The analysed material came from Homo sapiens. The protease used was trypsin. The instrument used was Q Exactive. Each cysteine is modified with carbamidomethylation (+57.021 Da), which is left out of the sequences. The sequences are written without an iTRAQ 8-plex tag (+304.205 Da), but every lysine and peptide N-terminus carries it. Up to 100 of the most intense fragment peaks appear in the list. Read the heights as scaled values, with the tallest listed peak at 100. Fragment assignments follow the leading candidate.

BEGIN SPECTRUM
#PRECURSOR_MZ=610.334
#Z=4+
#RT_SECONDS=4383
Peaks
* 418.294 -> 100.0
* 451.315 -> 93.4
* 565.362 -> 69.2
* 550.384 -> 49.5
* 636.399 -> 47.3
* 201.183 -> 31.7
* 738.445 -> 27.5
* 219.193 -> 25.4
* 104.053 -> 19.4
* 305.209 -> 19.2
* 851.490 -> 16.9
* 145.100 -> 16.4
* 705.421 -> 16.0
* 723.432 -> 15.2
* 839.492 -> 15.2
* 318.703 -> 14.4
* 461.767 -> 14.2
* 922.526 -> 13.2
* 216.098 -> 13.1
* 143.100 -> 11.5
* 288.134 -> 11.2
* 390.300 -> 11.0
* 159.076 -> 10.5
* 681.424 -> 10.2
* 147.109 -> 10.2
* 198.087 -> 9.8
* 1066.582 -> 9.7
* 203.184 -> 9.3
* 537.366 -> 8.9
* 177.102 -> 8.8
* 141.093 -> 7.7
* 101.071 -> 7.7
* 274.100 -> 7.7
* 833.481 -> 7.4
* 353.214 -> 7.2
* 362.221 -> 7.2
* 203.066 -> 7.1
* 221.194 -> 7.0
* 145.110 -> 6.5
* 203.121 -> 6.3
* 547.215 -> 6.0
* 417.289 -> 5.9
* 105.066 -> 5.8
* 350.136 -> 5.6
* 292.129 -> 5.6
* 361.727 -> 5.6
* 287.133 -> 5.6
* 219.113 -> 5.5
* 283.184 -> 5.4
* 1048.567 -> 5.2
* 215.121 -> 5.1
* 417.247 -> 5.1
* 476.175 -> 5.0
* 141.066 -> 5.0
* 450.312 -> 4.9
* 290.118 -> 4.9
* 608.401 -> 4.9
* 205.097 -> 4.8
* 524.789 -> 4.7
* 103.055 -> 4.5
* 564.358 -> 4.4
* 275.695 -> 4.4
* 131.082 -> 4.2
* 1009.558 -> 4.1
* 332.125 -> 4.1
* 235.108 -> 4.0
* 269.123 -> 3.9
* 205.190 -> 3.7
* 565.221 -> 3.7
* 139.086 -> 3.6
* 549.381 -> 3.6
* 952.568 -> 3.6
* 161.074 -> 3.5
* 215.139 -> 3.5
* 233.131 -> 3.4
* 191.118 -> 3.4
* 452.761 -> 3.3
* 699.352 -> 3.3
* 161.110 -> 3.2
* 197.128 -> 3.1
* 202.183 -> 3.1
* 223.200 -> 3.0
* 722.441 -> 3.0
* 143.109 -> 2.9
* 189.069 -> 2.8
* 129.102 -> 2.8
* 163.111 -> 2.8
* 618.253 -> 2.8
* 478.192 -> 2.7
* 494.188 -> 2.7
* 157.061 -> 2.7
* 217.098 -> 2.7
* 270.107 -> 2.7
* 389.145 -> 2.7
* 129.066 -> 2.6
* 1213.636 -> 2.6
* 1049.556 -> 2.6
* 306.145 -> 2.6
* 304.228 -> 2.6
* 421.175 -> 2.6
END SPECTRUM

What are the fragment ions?
101.071 = imm. Q, 104.053 = imm. M, 131.082 = internal AS-CO, 141.066 = internal AS-H2O, 159.076 = internal AS, 161.074 = internal GM-CO, 177.102 = internal GF-CO, 189.069 = internal GM, 191.118 = internal FA-CO, 197.128 = internal LT-H2O, 198.087 = internal SQ-H2O, 203.066 = internal SD, 205.097 = internal GF, 215.139 = internal LT, 216.098 = internal SQ, 217.098 = internal FS-H2O, 219.113 = internal FA, 235.108 = internal FS, 269.123 = internal ASQ-H2O, 274.100 = internal SDA, 275.695 = y2 2+, 287.133 = internal ASQ, 288.134 = internal GMV, 290.118 = internal TGM, 292.129 = internal SGF, 305.209 = intact tag, 306.145 = internal FAS, 332.125 = internal FSD-H2O, 350.136 = internal FSD, 390.300 = a1, 418.294 = b1, 451.315 = y1, 537.366 = a2, 550.384 = y2, 565.362 = b2, 608.401 = a3, 636.399 = b3, 681.424 = y3, 705.421 = b4-H2O, 723.432 = b4, 738.445 = y4, 833.481 = b5-H2O, 839.492 = y5, 851.490 = b5, 922.526 = b6, 952.568 = y6, 1009.558 = b7, 1048.567 = b8-H2O, 1049.556 = b8-NH3, 1066.582 = b8, 1213.636 = b9

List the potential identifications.
  IFASQASGFSDALTGMVK (confidence 99%)

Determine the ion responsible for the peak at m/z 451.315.
The ion observed at m/z 451.315 is y1. It represents the last residue (K), charge 1+.

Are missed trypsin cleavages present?
There are none.

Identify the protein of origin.
Collagen alpha-1(XIV) chain (COL14A1, Q05707), residues 899 to 916.